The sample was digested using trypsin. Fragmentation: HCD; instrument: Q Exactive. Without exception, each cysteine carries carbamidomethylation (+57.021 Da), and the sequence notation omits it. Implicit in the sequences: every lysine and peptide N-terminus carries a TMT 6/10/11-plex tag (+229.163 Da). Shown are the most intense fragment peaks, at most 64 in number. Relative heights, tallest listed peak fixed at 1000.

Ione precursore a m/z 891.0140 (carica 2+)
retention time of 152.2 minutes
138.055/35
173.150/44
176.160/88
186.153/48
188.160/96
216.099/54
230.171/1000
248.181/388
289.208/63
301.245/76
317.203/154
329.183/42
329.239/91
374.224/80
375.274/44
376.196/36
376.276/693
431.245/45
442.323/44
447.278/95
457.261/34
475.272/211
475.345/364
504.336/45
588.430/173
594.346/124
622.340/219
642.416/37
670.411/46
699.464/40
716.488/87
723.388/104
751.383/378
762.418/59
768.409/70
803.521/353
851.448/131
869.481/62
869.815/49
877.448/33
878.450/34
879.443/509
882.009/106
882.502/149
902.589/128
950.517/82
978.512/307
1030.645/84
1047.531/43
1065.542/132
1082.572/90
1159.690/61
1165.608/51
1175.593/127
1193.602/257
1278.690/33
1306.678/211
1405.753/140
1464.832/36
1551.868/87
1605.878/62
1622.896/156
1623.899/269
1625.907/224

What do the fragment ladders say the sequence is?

Charge 2+ and m/z 891.0140 put the neutral mass of the precursor at 1780.013 Da.

Beginning at water plus a proton (19.018), read the y ions from the C-terminus:
y1 376.276: +357.258 = K(+229.16)
y2 475.345: +99.069 = V
y3 588.430: +113.085 = L/I
y4 716.488: +128.058 = Q
y5 803.521: +87.033 = S
y6 902.589: +99.068 = V
y7 1030.645: +128.056 = Q
y8 1159.690: +129.045 = E
y(n) 1464.832: +305.142 = an unresolved gap
From the final y ion to the full peptide (MH+): 316.19 = S with the terminal +229.16

b series, read from the N-terminus, starting from a proton (1.007):
b1 317.203: +316.196 = S with the terminal +229.16
b2 374.224: +57.021 = G
b3 475.272: +101.048 = T
b4 622.340: +147.068 = F
b5 751.383: +129.043 = E
b6 879.443: +128.060 = Q
b7 978.512: +99.069 = V
b8 1065.542: +87.030 = S
b9 1193.602: +128.060 = Q
b10 1306.678: +113.076 = L/I
b11 1405.753: +99.075 = V
The gap from the last b ion to the whole peptide (MH+, less water) is 357.26, which corresponds to K(+229.16)

We match the spectrum to SGTFEQVSQLVK, calculated mass 1780.014 Da. The mass differences alone cannot distinguish L from I.

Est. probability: 0.99
Peak assignments: 216.099 int. SQ; 230.171 whole tag; 289.208 a(1); 317.203 b(1); 329.183 int. SQL; 374.224 b(2); 376.276 y(1); 447.278 a(3); 457.261 b(3)-H2O; 475.272 b(3); 475.345 y(2); 588.430 y(3); 594.346 a(4); 622.340 b(4); 699.464 y(4)-NH3; 716.488 y(4); 723.388 a(5); 751.383 b(5); 803.521 y(5); 851.448 a(6); 879.443 b(6); 882.009 parent-H2O++; 882.502 parent-NH3++; 902.589 y(6); 950.517 a(7); 978.512 b(7); 1030.645 y(7); 1047.531 b(8)-H2O; 1065.542 b(8); 1159.690 y(8); 1165.608 a(9); 1175.593 b(9)-H2O; 1193.602 b(9); 1278.690 a(10); 1306.678 b(10); 1405.753 b(11); 1464.832 y(11)